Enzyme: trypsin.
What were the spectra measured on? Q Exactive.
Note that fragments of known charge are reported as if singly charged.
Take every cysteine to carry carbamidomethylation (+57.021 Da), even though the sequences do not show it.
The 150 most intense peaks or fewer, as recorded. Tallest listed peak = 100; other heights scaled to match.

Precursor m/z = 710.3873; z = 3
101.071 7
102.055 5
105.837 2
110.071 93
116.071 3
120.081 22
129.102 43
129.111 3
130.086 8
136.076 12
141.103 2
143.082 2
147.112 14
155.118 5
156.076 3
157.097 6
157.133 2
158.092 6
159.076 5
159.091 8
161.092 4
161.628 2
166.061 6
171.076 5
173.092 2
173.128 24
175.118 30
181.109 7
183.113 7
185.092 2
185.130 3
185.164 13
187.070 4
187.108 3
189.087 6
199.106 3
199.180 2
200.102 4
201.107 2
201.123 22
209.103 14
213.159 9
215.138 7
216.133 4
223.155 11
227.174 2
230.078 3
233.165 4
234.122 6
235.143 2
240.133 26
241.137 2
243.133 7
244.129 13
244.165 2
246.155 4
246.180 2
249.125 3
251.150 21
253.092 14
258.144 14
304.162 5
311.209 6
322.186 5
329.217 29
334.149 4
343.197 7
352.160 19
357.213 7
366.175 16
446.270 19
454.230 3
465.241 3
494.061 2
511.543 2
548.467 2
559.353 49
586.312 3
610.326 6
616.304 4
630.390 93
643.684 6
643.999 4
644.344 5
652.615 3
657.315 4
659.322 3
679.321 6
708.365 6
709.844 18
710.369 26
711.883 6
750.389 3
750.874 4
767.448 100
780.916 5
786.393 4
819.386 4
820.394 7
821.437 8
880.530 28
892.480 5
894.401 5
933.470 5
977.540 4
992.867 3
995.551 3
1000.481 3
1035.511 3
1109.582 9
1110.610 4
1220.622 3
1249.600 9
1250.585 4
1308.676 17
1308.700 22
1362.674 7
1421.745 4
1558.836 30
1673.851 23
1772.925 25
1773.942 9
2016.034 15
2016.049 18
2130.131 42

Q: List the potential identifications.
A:
- LSGVVDHLAQNDLHALSLAR, probability 99%

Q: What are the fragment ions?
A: 101.07 is Imm-Q, 110.07 is Imm-H, 129.10 is internal-GV-CO, 157.10 is internal-GV, 158.09 is y1-NH3, 173.13 is a2, 175.12 is y1, 181.11 is internal-HA-CO, 183.11 is b2-H2O, 200.10 is internal-AQ, 201.12 is b2, 209.10 is internal-HA, 223.16 is internal-HL-CO, 230.08 is internal-ND, 240.13 is b3-H2O, 241.14 is b3-H2O M+1, 244.13 is internal-SGV, 246.16 is y2, 251.15 is internal-HL, 253.09 is internal-DH, 258.14 is b3, 322.19 is internal-HLA, 329.22 is a4, 343.20 is internal-SGVV, 352.16 is internal-VDH, 357.21 is b4, 366.18 is internal-DHL, 446.27 is y4, 465.24 is internal-VDHL, 559.35 is y5, 610.33 is y11-H2O++, 616.30 is b12-H2O++, 630.39 is y6, 708.37 is b7, 750.39 is b14++, 767.45 is y7, 821.44 is b8, 880.53 is y8, 892.48 is b9, 977.54 is y9-H2O, 995.55 is y9, 1109.58 is y10, 1220.62 is y11-NH3, 1249.60 is b12, 1308.70 is y12, 1362.67 is b13, 1558.84 is y14, 1673.85 is y15, 1772.93 is y16, 1773.94 is y16 M+1, 2016.05 is y19

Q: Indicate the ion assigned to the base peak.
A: The signal at m/z 767.448 is annotated y7: the last 7 residues (HALSLAR), charge 1+.